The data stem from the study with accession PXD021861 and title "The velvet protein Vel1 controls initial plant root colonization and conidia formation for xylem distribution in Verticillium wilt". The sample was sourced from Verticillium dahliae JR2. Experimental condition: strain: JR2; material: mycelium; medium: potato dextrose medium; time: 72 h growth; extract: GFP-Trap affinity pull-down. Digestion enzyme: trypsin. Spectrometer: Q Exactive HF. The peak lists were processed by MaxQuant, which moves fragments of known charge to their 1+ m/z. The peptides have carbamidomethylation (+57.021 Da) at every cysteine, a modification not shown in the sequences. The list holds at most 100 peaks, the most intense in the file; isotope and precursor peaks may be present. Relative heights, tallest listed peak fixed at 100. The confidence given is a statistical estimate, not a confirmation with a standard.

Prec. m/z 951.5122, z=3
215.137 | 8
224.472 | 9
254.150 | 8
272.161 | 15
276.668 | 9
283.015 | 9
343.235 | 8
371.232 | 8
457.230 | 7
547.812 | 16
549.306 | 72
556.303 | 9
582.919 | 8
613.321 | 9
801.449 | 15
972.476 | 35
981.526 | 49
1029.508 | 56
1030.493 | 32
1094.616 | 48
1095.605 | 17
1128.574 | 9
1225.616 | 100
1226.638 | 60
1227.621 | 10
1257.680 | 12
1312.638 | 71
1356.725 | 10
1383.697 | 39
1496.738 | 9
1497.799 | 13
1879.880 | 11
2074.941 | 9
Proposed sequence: TLGVNAPGSALLYVIASPVGPYYPTGFK, 0.99
Modifications: none | Molecular formula: C136H206N30O37 | Explained intensity: 71% | Bonds covered: 15 of 27 | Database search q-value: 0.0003 | Observed mass: 2851.515 Da
Identified fragments: 1225.616 y11 | 549.306 y5 | 1312.638 y12 | 1029.508 y9 | 981.526 b11 | 1094.616 b12 | 1383.697 y13 | 972.476 y8 | 272.161 b3 | 1257.680 b13 | 1356.725 b14 | 1128.574 y10 | 556.303 b6 | 613.321 y11++ | 371.232 b4 | 343.235 a4 | 215.137 b2 | 254.150 b3-H2O